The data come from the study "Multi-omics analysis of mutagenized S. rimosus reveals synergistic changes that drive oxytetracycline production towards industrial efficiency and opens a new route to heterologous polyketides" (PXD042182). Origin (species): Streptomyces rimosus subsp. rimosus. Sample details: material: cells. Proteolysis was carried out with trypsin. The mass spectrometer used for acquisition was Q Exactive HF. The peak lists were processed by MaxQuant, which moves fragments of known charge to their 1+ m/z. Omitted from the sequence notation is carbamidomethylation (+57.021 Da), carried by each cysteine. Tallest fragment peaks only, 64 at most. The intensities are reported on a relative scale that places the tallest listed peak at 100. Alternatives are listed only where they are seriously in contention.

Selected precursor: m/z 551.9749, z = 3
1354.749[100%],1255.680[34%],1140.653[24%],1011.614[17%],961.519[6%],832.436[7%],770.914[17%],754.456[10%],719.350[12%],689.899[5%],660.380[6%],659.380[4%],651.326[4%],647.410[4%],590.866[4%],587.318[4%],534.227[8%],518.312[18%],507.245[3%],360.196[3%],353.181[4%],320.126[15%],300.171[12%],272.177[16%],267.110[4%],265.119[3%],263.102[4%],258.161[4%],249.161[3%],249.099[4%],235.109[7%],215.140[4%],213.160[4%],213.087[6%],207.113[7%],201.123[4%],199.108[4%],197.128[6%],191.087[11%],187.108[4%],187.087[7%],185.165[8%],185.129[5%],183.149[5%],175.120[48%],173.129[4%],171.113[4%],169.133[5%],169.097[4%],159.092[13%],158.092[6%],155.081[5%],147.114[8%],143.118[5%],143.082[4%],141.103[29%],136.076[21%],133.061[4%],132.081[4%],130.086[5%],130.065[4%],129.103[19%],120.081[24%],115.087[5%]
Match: LWVDETRPLLQGAR - 99%
Formula: C74H120N22O21 | Calculated monoisotopic mass: 1652.8998 Da | Precursor mass error: +1.8 ppm | Bond coverage: 7 of 13 | Source protein: Methylthioribose-1-phosphate isomerase (mtnA, A0ABY3Z553) | Species: Streptomyces rimosus | Measured neutral mass: 1652.903 Da | Order not shown by the fragments: T6-R7, P8-A13
Peak identities:
y1 175.120
y7 754.456
y9 1011.614
y10 1140.653
y11 1255.680
y12 1354.749
y13^2 770.914
b2 300.171
y1-NH3 158.092
a2 272.177
imm(W) 159.092